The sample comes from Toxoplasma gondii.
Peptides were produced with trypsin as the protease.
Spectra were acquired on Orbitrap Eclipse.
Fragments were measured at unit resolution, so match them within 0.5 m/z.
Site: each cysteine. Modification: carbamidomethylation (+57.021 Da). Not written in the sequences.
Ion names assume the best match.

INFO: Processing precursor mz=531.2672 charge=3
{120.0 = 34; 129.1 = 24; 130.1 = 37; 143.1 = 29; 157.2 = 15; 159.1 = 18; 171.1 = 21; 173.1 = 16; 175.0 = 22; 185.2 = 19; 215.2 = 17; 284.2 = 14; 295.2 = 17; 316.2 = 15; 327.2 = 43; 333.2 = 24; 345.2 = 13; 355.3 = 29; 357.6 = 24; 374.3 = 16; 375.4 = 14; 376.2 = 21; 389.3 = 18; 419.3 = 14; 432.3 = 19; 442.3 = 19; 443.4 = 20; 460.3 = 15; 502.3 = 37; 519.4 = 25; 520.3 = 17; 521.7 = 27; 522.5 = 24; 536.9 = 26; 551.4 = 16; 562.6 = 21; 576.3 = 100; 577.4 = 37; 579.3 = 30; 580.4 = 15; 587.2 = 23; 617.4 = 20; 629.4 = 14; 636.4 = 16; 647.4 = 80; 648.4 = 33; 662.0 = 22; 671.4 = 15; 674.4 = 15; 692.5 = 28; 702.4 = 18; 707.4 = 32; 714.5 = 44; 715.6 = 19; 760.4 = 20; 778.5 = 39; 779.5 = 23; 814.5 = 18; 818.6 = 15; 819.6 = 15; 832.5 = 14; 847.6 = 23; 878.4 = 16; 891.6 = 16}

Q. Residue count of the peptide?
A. The peptide has 16 residues.

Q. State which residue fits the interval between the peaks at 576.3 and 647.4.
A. Delta = 71.1; match: alanine (A) (residue mass 71.0).

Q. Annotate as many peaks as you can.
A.
- 120.0: F immonium
- 157.2: y1-H2O
- 159.1: W immonium
- 175.0: y1
- 316.2: y3-NH3
- 333.2: y3
- 345.2: a4
- 502.3: b5-H2O or y4-NH3
- 519.4: y4
- 536.9: y11^2
- 576.3: y5
- 577.4: y5+i
- 617.4: b6
- 629.4: y6-H2O
- 647.4: y6
- 648.4: y6+i
- 674.4: b7
- 760.4: y7
- 814.5: b9-H2O
- 832.5: b9

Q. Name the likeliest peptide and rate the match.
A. ESGVFPGASLAGWGTR (secure, 99%)

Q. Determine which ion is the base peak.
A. m/z 576.3 represents y5, namely the last 5 residues (GWGTR), charge 1+.